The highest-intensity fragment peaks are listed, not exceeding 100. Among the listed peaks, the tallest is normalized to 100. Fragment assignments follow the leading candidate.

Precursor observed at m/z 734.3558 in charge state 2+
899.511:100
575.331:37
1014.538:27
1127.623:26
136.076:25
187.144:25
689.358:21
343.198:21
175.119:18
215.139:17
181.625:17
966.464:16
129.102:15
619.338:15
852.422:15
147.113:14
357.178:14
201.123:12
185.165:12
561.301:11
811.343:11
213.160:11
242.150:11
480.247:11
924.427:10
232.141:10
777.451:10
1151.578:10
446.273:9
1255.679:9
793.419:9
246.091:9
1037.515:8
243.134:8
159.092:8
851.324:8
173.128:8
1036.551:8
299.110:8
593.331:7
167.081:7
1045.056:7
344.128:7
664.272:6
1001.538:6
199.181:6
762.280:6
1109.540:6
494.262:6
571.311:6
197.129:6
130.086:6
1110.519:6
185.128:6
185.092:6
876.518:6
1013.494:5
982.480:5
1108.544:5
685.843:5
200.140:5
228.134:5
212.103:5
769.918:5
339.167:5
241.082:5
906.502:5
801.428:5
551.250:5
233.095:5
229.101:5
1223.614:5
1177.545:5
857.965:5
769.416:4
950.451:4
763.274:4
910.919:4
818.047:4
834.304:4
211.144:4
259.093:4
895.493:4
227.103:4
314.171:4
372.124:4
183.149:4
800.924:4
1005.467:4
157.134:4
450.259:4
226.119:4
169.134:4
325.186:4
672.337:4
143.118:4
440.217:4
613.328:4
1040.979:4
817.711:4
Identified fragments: 147.11 y1 +K; 480.25 y4 +GFE; 593.33 y5 +L; 777.45 y7 +LA; 876.52 y8 +V; 1036.55 y9 +C[Carbamidomethyl]; 1151.58 y10 +D; 246.09 b3 +GGM; 129.10 y1-H2O; 130.09 y1-NH3
Putative peptide: GGMADC[Carbamidomethyl]VLALGFEK 90%
Modifications: carbamidomethylation on C6; Elemental formula: C63H102N16O20S2; Calculated mass: 1466.6898 Da; Intensity explained: 10%; Bonds covered: 8 of 13; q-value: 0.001; Source protein: Sterol carrier protein 2 (Scp2, G3GW11); Residues: 110-123; Protein's organism: Cricetulus griseus; Measured neutral mass: 1466.697 Da

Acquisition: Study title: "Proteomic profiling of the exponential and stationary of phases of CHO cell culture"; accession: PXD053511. organism=Cricetulus griseus. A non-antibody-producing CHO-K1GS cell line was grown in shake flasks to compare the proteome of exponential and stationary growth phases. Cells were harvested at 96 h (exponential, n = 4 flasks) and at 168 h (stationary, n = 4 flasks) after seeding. Sample conditions: strain: CHO-K1GS (non-antibody producing); material: cell pellet; medium: CD FortiCHO with 4 mM L-glutamine; treatment: cycloheximide before harvest; dose: 100 µg/ml for 5 min; time: 96 h (exponential phase). Proteins were subjected to digestion with trypsin. Instrument: Orbitrap Eclipse; fragmentation: HCD.